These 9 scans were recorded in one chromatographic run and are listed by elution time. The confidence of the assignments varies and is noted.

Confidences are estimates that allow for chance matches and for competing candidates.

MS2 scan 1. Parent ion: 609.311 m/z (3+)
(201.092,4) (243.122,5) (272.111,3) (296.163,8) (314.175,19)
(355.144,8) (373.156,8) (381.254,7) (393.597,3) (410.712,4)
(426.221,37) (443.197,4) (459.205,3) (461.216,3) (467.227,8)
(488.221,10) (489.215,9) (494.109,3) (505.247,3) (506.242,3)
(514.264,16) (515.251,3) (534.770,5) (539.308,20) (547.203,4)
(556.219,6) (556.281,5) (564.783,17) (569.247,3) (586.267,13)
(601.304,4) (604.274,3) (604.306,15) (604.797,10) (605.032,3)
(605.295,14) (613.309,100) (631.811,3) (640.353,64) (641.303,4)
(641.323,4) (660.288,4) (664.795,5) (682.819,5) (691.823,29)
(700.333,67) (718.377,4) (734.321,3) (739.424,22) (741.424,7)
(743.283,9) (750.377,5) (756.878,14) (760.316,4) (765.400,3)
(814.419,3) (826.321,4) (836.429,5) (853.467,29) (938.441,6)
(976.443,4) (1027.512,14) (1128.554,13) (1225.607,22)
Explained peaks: y3 = 426.221, y4 = 539.308, y5 = 640.353, y6 = 739.424, y7 = 853.467, y8 = 1027.512, y8^2+ = 514.264, y9 = 1128.554, y9^2+ = 564.783, y10 = 1225.607, y10^2+ = 613.309, y11^2+ = 700.333, y12^2+ = 756.878, b3 = 314.175, b5 = 601.304, y7-NH3 = 836.429, y8-H2O^2+ = 505.247, y10-H2O^2+ = 604.306, y10-NH3^2+ = 604.797, y11-NH3^2+ = 691.823, b3-H2O = 296.163, int C[+71.0371]PT-H2O = 355.144, int C[+71.0371]PT = 373.156, int TC[+71.0371]NV = 489.215, int C[+71.0371]PTC[+71.0371] = 547.203, int PTC[+71.0371]NV = 586.267, y10-NH3^2+ iso1 = 605.295
Call: EALIC[+71.0371]PTC[+71.0371]NVTIHNR (very strong)
Mods: propionamide on C5 and propionamide on C8
Protein's organism: Homo sapiens

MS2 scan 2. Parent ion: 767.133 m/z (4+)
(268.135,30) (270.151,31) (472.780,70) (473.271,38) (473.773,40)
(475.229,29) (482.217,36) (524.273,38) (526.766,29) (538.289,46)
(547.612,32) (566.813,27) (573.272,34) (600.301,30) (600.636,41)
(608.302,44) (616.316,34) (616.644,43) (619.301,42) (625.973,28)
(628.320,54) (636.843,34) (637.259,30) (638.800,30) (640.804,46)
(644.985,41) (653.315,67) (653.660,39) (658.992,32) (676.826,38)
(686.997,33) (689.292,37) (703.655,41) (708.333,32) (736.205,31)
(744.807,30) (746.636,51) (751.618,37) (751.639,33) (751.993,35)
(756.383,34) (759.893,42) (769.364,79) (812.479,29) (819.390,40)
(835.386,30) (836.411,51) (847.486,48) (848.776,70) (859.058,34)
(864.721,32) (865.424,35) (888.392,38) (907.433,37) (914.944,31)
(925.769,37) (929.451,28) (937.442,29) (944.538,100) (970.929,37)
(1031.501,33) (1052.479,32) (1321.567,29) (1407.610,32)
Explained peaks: y9 = 847.486, y10 = 944.538, y10^2+ = 472.780, b6 = 689.292, b8 = 888.392, b12^2+ = 640.804, b18^2+ = 937.442, b19^3+ = 658.992, b20-H2O^2+ = 1052.479
Call: FSSHTEAQAAIHALHGSQTM[+15.9949]PGASSSLVVK (weak)

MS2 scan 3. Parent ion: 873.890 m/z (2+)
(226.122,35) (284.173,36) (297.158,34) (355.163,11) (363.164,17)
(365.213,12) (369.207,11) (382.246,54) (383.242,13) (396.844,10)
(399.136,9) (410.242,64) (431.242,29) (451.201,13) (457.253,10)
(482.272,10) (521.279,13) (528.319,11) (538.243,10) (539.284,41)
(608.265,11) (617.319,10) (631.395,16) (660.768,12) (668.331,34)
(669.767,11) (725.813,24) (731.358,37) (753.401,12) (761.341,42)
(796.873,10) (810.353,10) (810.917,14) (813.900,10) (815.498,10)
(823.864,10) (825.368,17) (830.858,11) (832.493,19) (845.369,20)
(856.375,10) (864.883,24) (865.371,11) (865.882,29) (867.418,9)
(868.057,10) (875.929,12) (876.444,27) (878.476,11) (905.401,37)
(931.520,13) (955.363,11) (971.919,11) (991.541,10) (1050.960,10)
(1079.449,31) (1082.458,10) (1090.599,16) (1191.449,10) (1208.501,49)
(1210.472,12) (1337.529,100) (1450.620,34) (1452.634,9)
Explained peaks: y2 = 284.173, y3 = 431.242, y4 = 617.319, y5 = 731.358, y6 = 905.401, y7 = 1079.449, y8 = 1208.501, y9 = 1337.529, y10 = 1450.620, y10^2+ = 725.813, y11^2+ = 761.341, y13^2+ = 845.369, b3 = 226.122, b4 = 297.158, b5 = 410.242, b6 = 539.284, b7 = 668.331, y8-NH3 = 1191.449, y9-NH3^2+ = 660.768, b6-H2O = 521.279, a5 = 382.246, precursor-H2O^2+ = 864.883, precursor-NH3^2+ = 865.371
Call: GPAAIEEC[+71.0371]C[+71.0371]NWFHK (very strong)
Mods: propionamide on C8 and propionamide on C9
Protein's organism: Homo sapiens

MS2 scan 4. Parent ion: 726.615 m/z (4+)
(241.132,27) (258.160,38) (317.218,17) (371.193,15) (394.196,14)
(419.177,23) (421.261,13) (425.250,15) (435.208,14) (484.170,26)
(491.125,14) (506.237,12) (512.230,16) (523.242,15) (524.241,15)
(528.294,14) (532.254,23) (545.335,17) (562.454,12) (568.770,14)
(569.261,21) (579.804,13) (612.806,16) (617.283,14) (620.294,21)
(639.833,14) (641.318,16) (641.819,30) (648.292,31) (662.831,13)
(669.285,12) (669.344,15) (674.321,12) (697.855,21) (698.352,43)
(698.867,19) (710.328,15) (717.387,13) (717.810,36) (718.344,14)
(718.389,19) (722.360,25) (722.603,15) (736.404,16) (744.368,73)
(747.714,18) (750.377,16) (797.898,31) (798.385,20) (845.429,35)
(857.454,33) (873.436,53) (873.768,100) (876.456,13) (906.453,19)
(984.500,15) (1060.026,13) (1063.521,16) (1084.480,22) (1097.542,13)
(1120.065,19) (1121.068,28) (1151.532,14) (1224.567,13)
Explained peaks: y3 = 317.218, y5 = 545.335, y7 = 717.387, y8 = 845.429, y11^2+ = 612.806, y12^2+ = 641.318, y13^2+ = 697.855, y15^2+ = 797.898, y18^2+ = 984.500, y20^2+ = 1120.065, y24^3+ = 873.436, y25^3+ = 906.453, y5-NH3 = 528.294, b6-NH3 = 648.292, b7-H2O = 744.368, a2 = 258.160, precursor-NH3^4+ = 722.360, int AEIG = 371.193, int PC[+71.0371]F = 419.177, int C[+71.0371]FI = 435.208, y24^3+ iso1 = 873.768
Call: WVGGQHPC[+71.0371]FIIAEIGQNHQGDLDVAK (strong)
Mods: propionamide on C8
Protein's organism: Homo sapiens

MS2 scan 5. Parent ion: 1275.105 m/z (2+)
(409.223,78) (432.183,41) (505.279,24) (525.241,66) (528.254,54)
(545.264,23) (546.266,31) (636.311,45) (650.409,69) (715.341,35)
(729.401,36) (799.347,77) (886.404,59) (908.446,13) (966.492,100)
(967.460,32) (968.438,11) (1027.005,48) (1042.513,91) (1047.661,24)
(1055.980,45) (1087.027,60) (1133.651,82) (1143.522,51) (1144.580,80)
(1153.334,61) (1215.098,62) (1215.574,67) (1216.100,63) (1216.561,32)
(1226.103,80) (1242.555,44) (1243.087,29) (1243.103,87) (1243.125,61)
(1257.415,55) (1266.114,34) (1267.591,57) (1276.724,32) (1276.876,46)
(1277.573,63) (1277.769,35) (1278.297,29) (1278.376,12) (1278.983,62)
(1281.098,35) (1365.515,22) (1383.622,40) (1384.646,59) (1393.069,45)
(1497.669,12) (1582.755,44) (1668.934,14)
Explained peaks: y3 = 409.223, y6 = 799.347, y13 = 1582.755, b3 = 432.183, b4 = 545.264, b8 = 967.460, b6-H2O = 715.341, precursor-H2O^2+ = 1266.114
Call: [+42.0106]-M[+15.9949]ELLSTPHSIEINNITC[+71.0371]DSFR (strong)
Mods: acetylation on the N-terminus, oxidation on M1 and propionamide on C17
Protein's organism: Homo sapiens

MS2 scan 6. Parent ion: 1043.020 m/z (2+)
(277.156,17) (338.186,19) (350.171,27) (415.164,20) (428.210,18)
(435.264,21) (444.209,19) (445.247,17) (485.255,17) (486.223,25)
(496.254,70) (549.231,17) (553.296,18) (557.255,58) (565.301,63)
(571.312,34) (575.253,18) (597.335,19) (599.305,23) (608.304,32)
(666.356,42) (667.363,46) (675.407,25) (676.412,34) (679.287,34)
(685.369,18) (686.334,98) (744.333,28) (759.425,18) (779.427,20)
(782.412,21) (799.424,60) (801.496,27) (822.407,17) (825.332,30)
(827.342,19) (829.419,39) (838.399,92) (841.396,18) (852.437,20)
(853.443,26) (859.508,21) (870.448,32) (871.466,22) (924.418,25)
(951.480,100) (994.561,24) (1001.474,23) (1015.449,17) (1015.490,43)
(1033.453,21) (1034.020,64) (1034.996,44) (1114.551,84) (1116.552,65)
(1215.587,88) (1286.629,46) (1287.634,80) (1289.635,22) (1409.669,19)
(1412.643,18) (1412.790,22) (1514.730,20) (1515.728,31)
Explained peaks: y5 = 608.304, y7 = 838.399, y8 = 951.480, y9 = 1114.551, y10 = 1215.587, y11 = 1286.629, y13 = 1514.730, b5 = 571.312, b6 = 686.334, b7 = 799.424, b8 = 870.448, y10-H2O^2+ = 599.305, b5-H2O = 553.296, b8-H2O = 852.437, b8-NH3 = 853.443, b10-H2O = 1116.552, precursor-H2O^2+ = 1034.020, int YI = 277.156, int QDLA = 428.210, y13 iso1 = 1515.728
Call: SLLEQDLATYITEC[+71.0371]SSLK (strong)
Mods: propionamide on C14
Protein's organism: Homo sapiens
Likely also present: FTYGFQNIVDAYGIGTYR, 2+, precursor 1043.01. Ions: y4 = 496.254, y6 = 666.356, b6 = 744.333, y7 = 829.419

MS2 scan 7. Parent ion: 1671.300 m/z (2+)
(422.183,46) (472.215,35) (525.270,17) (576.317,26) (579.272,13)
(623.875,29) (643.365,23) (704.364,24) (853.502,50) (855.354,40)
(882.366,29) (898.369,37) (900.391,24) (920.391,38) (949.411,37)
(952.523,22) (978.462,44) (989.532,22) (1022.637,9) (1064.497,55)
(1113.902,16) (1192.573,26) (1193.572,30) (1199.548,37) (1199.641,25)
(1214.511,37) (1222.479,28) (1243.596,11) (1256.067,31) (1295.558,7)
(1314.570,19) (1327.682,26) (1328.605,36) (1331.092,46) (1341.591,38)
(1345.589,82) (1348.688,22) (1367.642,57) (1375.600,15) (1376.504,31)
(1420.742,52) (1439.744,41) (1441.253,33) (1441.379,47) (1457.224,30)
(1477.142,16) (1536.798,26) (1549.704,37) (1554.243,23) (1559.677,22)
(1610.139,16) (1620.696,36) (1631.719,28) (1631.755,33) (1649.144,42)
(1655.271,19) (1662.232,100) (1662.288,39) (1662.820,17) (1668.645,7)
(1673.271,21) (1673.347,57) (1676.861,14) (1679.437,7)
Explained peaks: y6 = 704.364, y9 = 1064.497, y10 = 1192.573, b9 = 900.391, b12 = 1214.511, precursor-H2O^2+ = 1662.288, precursor-NH3^2+ = 1662.820, y10 iso1 = 1193.572
Call: GEAVDEGEIAENLPEQEILIQSVC[+71.0371]ETMVPK (weak)

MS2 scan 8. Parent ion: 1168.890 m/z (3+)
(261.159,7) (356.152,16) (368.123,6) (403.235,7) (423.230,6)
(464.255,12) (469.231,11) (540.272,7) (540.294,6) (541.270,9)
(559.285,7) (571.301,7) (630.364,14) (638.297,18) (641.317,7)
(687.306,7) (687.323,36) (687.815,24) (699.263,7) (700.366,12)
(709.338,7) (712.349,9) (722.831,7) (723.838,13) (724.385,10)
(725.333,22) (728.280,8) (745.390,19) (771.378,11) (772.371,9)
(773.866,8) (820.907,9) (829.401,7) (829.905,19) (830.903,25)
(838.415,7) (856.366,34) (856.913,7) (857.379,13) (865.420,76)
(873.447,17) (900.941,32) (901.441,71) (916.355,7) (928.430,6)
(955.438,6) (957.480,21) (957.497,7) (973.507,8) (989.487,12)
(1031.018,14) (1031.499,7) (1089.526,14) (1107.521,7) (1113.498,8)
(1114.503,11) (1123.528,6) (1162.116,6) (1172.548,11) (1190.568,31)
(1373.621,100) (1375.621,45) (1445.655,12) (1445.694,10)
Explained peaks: y4 = 464.255, y5 = 638.297, y6 = 725.333, y7 = 856.366, y8 = 955.438, y10 = 1113.498, y12 = 1373.621, y12^2+ = 687.323, y13^2+ = 722.831, b2 = 261.159, b6 = 630.364, b7 = 745.390, b9 = 873.447, b11 = 1089.526, b12 = 1190.568, b12-H2O = 1172.548, int AALF = 403.235, int PEEL = 469.231, y10 iso1 = 1114.503
Call: IFVGNVDGADTTPEELAALFAPYGTVMSC[+71.0371]AVM[+15.9949]K (strong)
Mods: propionamide on C29 and oxidation on M32
Protein's organism: Homo sapiens

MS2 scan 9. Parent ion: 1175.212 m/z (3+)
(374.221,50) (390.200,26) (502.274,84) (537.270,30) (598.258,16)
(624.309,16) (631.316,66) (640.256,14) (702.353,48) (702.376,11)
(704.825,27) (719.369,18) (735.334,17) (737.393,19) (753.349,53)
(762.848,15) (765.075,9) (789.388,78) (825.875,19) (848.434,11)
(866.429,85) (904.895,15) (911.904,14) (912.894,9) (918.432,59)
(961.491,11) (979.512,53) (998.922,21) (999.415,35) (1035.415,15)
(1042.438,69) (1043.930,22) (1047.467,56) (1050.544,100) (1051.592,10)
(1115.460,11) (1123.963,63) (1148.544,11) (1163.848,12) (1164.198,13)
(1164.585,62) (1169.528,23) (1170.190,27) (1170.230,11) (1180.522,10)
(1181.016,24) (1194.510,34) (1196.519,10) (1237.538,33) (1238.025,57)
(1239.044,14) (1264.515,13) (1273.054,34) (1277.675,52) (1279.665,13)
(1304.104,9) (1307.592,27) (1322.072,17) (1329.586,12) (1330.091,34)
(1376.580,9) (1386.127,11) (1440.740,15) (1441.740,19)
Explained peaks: y3 = 374.221, y4 = 502.274, y5 = 631.316, y6 = 702.353, y7 = 789.388, y8 = 918.432, y9 = 1047.467, y10 = 1194.510, y11 = 1307.592, y12^2+ = 704.825, y14^2+ = 825.875, y16^2+ = 911.904, y17^2+ = 998.922, y18^2+ = 1042.438, y19^2+ = 1123.963, y20^2+ = 1180.522, y21^2+ = 1237.538, y22^2+ = 1273.054, y23^2+ = 1329.586, y24^2+ = 1386.127, b3 = 390.200, b4 = 537.270, b5 = 624.309, b6 = 753.349, b7 = 866.429, b8 = 979.512, b9 = 1050.544, b10 = 1164.585, b11 = 1277.675, b12 = 1440.740, y19-NH3^2+ = 1115.460, y22-NH3^2+ = 1264.515, b6-H2O = 735.334, b7-H2O = 848.434, b8-H2O = 961.491, precursor-NH3^3+ = 1169.528, y17^2+ iso1 = 999.415, y20^2+ iso1 = 1181.016, y23^2+ iso1 = 1330.091, b12 iso1 = 1441.740
Call: EFIFSELLANLYSC[+71.0371]GDQNTLM[+15.9949]EESAEQAQR (very strong)
Mods: propionamide on C14 and oxidation on M21
Protein's organism: Homo sapiens

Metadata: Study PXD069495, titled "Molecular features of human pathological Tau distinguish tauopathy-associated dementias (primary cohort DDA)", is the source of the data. Biological source: Homo sapiens. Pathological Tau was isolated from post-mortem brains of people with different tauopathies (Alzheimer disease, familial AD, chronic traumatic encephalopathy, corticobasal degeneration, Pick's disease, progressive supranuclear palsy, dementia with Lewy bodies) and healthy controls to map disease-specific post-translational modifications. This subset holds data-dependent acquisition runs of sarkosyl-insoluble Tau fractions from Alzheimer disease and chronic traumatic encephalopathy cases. Recorded for this sample: material: cerebral cortex; clinical group: chronic traumatic encephalopathy; extract: sarkosyl-insoluble fraction. Peptides were generated by digestion with trypsin. The data come from timsTOF Pro.